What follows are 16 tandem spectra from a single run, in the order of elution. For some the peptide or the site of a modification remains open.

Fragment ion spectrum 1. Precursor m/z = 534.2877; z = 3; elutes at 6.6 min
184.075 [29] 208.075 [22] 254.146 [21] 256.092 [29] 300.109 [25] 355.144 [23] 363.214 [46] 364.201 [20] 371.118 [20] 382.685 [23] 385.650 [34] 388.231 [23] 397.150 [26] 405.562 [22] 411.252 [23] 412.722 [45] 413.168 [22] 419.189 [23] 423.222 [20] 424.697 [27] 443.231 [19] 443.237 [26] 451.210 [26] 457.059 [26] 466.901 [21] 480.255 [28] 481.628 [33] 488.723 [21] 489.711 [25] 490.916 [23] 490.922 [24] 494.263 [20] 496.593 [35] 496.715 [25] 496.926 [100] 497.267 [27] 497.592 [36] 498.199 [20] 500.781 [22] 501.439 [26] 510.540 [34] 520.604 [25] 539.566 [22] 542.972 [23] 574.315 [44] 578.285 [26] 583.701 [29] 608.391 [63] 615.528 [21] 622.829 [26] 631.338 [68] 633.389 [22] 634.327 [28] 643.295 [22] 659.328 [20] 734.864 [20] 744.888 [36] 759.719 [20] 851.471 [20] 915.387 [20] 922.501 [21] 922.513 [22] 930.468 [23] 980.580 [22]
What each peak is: 608.391 y5+ | 851.471 y7+ +QD | 922.513 y8+ +A | 574.315 y11++ +GPA | 631.338 y12++ +N | 496.593 y14+++ +PE | 622.829 y12-NH3++
Candidates: {"IPENGPAAQDPHKVK": "very likely, 85%"}
Modifications: none | Elemental formula: C70H113N21O22 | Theoretical neutral mass: 1599.8369 Da | Explained intensity: 16% | Protein match: 2-oxoglutarate dehydrogenase complex component E1 (Ogdh, Q60597) | Residues the ladder does not order: P2-E3, G5-A7, Q9-D10, P11-K15

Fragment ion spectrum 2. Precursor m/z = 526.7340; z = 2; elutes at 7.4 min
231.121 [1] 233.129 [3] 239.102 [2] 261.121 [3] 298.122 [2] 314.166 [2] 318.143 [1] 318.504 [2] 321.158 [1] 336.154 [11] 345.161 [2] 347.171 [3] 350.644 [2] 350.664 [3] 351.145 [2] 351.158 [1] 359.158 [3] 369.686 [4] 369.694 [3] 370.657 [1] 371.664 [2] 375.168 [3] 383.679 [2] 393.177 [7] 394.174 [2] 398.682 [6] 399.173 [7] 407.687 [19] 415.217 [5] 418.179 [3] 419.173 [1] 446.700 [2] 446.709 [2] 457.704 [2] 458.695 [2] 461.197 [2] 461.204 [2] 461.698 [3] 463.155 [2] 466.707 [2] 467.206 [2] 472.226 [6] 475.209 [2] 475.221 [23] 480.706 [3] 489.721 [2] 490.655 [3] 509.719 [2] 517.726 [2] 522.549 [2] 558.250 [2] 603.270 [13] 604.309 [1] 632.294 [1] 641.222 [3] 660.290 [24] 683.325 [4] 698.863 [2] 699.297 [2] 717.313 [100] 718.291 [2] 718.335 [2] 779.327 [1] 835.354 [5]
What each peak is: 239.102 y2+ +YG | 336.154 y3+ +P | 393.177 y4+ +G | 472.226 b5+ | 603.270 b6+ +M | 660.290 b7+ +G | 717.313 b8+ +G | 359.158 b8++ | 407.687 b9++ +P | 318.143 y3-H2O+ | 375.168 y4-H2O+ | 461.197 y9-NH3++ | 699.297 b8-H2O+ | 350.644 b8-NH3++ | 398.682 b9-H2O++ | 399.173 b9-NH3++ | 480.706 b10-NH3++ | 632.294 a7+ | 517.726 prec-H2O++ | 233.129 int(PY-CO) | 261.121 int(PY)
Candidates: {"GGSRNMGGPYG": "very likely, 95%"}
Modifications: none | Elemental formula: C42H65N15O15S | Theoretical neutral mass: 1051.4505 Da | Explained intensity: 65% | Protein match: Heterogeneous nuclear ribonucleoproteins A2/B1 (Hnrnpa2b1, O88569) | Residues the ladder does not order: G1-N5, Y10-G11

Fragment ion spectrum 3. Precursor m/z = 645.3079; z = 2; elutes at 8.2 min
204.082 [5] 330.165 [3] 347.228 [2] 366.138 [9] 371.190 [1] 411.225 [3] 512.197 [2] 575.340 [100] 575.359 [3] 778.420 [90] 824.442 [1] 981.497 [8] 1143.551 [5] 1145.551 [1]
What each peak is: nothing assigned
Candidates: no peptide assigned

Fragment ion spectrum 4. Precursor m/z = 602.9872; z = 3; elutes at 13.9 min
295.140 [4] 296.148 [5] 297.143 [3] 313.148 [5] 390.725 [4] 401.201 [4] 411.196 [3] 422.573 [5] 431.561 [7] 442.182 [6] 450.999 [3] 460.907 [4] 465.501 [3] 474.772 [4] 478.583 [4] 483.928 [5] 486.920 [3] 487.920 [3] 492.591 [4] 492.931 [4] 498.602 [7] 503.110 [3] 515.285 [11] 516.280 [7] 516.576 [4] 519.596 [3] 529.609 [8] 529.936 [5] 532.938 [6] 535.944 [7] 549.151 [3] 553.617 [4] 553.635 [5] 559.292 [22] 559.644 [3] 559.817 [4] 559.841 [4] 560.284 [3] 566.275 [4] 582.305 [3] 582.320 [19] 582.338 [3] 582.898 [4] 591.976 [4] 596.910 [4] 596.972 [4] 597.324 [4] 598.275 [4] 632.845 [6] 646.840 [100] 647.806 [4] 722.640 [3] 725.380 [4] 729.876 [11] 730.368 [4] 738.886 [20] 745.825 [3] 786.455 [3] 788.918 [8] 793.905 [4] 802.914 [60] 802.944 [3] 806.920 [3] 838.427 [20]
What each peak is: 515.285 y5+ | 390.725 b7++ | 474.772 b9++ +PA | 582.320 b11++ +SQ | 646.840 b12++ +E | 738.886 b14++ +PS | 802.914 b15++ +Q | 838.427 b16++ +A | 401.201 y4-NH3+ | 729.876 b14-H2O++ | 730.368 b14-NH3++ | 793.905 b15-H2O++
Candidates: {"LRPRDAAPASQEPSQAL": "very likely, 90%"}
Modifications: none | Elemental formula: C76H127N25O26 | Theoretical neutral mass: 1805.9384 Da | Explained intensity: 52% | Protein match: Acyl-coenzyme A diphosphatase NUDT19 (Nudt19, P11930) | Residues the ladder does not order: L1-A7, P8-A9, S10-Q11, P13-S14

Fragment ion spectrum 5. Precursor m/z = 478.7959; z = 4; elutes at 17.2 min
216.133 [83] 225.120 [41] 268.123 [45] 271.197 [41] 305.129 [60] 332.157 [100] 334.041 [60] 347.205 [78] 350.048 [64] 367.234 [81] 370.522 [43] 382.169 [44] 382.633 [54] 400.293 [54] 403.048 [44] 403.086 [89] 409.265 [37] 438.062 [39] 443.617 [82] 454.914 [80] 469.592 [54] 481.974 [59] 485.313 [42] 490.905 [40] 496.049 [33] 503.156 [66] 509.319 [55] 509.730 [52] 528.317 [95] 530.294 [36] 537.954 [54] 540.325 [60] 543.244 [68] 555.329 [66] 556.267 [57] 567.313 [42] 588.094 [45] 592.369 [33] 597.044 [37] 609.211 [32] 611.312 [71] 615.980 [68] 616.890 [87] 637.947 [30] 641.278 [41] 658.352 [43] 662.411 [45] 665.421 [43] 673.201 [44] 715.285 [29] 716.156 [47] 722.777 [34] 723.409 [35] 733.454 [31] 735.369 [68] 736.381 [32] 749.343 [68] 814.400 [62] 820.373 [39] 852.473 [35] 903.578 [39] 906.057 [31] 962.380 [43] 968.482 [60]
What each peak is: nothing assigned
Candidates: unassigned

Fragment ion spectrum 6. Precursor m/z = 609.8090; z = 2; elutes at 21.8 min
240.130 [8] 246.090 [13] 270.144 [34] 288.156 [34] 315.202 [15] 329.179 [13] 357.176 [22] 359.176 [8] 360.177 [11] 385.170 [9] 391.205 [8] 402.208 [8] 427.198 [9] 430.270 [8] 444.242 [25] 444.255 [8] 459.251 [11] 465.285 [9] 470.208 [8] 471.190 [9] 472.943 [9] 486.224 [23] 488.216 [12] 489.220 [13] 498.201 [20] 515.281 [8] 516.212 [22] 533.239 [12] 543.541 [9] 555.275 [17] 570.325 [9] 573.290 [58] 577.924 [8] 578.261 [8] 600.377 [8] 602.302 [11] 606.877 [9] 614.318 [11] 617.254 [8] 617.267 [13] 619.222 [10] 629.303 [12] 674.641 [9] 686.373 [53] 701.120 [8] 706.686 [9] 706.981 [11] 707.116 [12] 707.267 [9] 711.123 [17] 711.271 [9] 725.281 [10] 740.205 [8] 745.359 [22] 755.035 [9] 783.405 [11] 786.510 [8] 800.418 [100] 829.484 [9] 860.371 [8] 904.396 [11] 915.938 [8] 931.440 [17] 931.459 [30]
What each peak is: 315.202 y3+ +KPA | 444.242 y4+ +E | 573.290 y5+ +E | 686.373 y6+ +L | 800.418 y7+ +N | 931.459 y8+ +M | 288.156 b3+ +SSL | 533.239 b5+ +MN | 904.396 b8+ +LEE | 555.275 y5-H2O+ | 270.144 b3-H2O+ | 516.212 b5-NH3+ | 629.303 b6-NH3+ | 246.090 int(MN) | 357.176 int(NLE) | 359.176 int(LMN) | 486.224 int(NLEE) | 488.216 int(MNLE)
Candidates: {"SSLMNLEEKPA": "near certain, 98%"}
Modifications: none | Elemental formula: C51H87N13O19S | Theoretical neutral mass: 1217.5962 Da | Explained intensity: 52% | Protein match: Apolipoprotein A-II (Apoa2, P09813) | Residues the ladder does not order: S1-L3, K9-A11

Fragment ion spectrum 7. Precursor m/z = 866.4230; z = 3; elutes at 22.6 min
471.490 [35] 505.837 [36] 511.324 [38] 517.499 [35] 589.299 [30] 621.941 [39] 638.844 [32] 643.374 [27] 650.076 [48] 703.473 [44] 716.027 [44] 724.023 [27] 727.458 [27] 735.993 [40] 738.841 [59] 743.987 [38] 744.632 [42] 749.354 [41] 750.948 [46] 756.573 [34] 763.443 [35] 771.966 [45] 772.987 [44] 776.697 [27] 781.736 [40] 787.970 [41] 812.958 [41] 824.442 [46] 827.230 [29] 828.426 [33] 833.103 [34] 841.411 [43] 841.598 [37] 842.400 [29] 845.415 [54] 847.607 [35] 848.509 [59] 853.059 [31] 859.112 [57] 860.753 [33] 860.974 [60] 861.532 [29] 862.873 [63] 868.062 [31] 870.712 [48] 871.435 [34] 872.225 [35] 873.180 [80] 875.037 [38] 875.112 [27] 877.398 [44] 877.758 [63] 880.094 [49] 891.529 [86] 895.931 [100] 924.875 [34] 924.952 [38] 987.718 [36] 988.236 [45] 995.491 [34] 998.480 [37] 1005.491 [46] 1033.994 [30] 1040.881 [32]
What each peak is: nothing assigned
Candidates: unassigned

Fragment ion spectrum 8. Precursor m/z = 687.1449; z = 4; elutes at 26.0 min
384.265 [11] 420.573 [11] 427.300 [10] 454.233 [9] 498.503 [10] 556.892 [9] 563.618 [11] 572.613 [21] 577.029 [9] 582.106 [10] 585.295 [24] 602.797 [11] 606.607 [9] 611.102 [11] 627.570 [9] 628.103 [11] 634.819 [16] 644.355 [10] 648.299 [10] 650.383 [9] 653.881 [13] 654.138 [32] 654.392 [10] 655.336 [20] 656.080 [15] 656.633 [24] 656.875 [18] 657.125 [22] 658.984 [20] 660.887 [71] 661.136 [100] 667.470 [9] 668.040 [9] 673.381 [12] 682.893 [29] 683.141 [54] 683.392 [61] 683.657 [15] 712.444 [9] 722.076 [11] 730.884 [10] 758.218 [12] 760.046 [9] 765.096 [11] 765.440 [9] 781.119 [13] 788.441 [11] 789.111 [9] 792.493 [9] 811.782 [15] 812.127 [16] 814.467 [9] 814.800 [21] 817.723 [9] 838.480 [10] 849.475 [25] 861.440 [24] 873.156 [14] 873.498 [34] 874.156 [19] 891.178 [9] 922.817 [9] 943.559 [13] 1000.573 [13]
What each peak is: nothing assigned
Candidates: not identified

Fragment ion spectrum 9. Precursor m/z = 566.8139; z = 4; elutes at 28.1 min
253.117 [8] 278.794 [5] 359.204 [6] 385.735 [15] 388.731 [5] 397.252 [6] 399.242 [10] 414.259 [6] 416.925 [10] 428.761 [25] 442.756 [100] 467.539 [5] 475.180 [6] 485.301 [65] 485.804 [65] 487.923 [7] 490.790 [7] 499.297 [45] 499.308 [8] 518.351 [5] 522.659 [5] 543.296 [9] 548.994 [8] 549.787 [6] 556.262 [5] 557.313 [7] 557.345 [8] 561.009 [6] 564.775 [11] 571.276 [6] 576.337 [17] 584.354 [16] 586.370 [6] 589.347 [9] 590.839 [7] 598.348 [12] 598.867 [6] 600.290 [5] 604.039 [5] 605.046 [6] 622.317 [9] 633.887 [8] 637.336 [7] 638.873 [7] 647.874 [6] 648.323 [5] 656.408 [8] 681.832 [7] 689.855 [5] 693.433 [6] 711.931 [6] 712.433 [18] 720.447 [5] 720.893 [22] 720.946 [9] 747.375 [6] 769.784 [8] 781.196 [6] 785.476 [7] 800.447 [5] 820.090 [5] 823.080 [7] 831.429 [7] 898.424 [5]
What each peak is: nothing assigned
Candidates: unidentified

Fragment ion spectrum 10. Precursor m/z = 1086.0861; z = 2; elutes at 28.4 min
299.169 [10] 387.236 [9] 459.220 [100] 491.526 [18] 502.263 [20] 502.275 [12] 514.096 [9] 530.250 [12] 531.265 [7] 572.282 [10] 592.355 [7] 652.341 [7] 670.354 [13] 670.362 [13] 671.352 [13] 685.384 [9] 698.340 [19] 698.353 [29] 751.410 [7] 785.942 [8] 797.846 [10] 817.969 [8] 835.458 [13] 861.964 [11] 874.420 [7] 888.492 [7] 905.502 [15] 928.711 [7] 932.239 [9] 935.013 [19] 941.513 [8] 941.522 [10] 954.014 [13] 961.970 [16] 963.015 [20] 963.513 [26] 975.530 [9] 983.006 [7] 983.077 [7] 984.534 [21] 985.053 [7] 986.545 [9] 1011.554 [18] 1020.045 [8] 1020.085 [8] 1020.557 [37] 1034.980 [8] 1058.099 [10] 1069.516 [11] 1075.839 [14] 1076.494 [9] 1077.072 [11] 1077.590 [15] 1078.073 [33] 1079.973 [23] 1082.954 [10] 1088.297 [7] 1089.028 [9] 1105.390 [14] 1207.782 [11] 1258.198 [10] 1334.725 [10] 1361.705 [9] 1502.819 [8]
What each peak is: 459.220 y5+ | 530.250 y6+ +A | 698.340 y8+ +PA | 751.410 y16++ | 835.458 y18++ +PA | 963.015 y21++ +GPT | 502.263 b5+ | 670.354 b7+ +PA | 785.942 b16++ | 905.502 b19++ +AAP | 984.534 b21++ +AS | 1020.045 b22++ +A | 954.014 y21-H2O++ | 652.341 b7-H2O+ | 975.530 b21-H2O++ | 1011.554 b22-NH3++ | 1077.072 prec-H2O++ | 963.513 y21++ M+1
Candidates: {"FVGPTPAPAPAPRTLPAAPASAN": "very likely, 90%"}
Modifications: none | Elemental formula: C99H155N27O28 | Theoretical neutral mass: 2170.1535 Da | Explained intensity: 38% | Protein match: Phosphatase and actin regulator 4 (Phactr4, Q501J7) | Residues the ladder does not order: F1-V2, G3-T5, P6-A7, P8-L15, A20-S21

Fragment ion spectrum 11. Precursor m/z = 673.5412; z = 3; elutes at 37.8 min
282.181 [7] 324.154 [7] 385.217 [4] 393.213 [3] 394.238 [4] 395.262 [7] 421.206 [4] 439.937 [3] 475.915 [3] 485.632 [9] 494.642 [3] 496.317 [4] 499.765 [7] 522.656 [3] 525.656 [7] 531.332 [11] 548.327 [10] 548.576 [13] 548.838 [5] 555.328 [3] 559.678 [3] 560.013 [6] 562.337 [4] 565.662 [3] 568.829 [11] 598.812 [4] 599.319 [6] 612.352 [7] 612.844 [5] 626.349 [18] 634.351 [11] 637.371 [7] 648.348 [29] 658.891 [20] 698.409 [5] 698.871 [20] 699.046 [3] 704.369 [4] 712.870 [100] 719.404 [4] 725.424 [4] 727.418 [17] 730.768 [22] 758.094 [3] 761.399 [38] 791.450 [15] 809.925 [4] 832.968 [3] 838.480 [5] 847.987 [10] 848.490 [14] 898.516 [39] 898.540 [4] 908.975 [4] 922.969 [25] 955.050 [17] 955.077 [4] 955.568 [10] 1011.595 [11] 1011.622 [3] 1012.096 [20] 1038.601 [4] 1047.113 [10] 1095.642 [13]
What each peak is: nothing assigned
Candidates: no confident match

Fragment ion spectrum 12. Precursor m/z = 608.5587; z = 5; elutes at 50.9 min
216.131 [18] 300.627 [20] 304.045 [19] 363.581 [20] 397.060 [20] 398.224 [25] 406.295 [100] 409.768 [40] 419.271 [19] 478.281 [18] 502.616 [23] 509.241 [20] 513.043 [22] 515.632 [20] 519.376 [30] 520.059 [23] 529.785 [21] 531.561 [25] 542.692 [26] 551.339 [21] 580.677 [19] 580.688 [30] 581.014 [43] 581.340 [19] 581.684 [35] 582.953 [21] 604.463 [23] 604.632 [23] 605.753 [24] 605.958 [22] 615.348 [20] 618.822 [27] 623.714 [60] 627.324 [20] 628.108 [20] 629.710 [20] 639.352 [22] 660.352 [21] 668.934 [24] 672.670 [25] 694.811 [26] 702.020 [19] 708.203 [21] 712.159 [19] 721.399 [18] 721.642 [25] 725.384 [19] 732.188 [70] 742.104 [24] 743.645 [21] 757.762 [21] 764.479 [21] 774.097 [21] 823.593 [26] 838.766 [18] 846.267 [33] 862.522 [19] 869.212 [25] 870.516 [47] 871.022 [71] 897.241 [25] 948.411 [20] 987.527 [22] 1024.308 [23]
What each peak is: nothing assigned
Candidates: unidentified

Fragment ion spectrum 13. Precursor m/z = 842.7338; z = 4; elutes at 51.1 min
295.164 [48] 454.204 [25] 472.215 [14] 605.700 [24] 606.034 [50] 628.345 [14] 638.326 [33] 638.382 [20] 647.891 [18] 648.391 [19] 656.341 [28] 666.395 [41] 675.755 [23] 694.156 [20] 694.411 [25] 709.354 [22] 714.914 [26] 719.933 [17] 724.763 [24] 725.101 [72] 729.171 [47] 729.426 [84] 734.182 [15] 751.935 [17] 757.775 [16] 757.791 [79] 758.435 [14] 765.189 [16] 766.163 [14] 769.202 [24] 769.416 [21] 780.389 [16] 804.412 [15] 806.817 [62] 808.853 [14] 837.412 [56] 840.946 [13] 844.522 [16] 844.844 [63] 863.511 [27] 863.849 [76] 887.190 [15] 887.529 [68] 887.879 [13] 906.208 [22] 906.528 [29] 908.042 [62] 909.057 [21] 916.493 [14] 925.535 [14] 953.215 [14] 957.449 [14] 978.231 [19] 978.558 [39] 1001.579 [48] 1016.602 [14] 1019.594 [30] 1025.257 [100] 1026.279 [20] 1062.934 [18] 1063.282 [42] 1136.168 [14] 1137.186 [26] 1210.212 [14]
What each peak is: nothing assigned
Candidates: no reliable match

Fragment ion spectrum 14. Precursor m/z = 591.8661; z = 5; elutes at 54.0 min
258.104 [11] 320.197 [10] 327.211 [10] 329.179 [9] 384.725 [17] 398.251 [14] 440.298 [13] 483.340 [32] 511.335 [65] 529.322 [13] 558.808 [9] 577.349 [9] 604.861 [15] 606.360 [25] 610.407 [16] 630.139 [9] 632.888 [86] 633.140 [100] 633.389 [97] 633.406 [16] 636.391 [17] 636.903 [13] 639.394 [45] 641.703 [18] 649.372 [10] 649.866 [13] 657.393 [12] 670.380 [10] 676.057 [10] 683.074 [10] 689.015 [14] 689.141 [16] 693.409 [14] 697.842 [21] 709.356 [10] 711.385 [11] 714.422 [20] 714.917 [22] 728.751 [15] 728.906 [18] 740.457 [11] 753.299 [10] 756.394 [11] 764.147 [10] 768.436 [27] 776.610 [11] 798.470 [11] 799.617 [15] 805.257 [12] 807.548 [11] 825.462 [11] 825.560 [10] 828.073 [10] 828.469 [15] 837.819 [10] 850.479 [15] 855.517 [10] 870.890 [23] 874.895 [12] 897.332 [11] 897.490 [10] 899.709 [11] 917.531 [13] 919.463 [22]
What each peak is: nothing assigned
Candidates: no reliable match

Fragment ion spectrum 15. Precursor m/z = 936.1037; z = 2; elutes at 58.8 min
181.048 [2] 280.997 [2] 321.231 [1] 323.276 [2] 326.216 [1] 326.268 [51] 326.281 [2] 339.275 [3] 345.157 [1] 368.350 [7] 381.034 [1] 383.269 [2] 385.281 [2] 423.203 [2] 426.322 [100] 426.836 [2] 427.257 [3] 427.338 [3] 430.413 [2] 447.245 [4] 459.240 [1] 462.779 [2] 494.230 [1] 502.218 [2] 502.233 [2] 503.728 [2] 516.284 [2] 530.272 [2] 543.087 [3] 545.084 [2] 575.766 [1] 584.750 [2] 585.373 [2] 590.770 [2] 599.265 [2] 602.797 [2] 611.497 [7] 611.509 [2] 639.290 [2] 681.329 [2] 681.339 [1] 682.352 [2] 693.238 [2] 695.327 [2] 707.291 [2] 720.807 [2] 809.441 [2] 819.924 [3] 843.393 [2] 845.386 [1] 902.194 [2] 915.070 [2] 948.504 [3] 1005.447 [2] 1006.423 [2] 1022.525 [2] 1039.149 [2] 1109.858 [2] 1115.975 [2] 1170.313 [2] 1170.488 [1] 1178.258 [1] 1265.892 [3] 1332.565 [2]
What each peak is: nothing assigned
Candidates: none found

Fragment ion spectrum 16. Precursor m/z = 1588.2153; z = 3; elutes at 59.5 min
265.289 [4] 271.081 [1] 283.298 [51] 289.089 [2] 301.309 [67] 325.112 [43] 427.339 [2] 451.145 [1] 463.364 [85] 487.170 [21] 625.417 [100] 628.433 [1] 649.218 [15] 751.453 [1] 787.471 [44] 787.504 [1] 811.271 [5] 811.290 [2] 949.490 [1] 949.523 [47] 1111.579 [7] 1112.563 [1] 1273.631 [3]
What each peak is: nothing assigned
Candidates: no confident match

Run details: In terms of species, the sample is from Mus musculus. The study builds a DIA-MS peptidomics workflow for mouse plasma, using organ-derived peptides to make empirical spectral libraries. Peptide extracts from plasma and eleven organs were acquired by DDA and DIA, used to build libraries, and then applied to plasma DIA data. Proteolytic digestion was not part of the sample preparation. Note that the instrument was timsTOF HT.